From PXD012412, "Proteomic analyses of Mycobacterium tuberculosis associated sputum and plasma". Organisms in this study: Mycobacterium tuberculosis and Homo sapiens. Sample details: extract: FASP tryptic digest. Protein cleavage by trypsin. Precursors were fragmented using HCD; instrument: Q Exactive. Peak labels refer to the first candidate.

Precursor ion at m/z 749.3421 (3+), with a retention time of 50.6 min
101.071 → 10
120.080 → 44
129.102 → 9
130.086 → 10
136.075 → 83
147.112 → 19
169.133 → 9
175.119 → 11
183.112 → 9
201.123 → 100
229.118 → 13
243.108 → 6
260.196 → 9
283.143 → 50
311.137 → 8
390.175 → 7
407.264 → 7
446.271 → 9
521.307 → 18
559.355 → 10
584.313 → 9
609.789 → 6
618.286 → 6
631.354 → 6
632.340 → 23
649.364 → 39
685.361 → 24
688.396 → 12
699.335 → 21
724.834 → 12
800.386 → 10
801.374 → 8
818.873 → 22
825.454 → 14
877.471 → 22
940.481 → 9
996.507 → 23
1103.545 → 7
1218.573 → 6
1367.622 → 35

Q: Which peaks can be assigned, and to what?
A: y1+ +R (175.119); y4+ +TGL (446.271); y5+ +I (559.355); y6+ +E (688.396); y7+ +H (825.454); y8+ +D (940.481); y9+ +Y (1103.545); y10+ +D (1218.573); y10++ (609.789); y12++ +TE (724.834); y14++ +ST (818.873); b4-NH3+ (283.143); Imm-F (120.080); Imm-Y (136.075)

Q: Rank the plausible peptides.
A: GGGKYFSTTEDYDHEITGLR (90%)

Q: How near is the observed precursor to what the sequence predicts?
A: Calculation gives m/z 749.3502, hence an error of -10.8 ppm.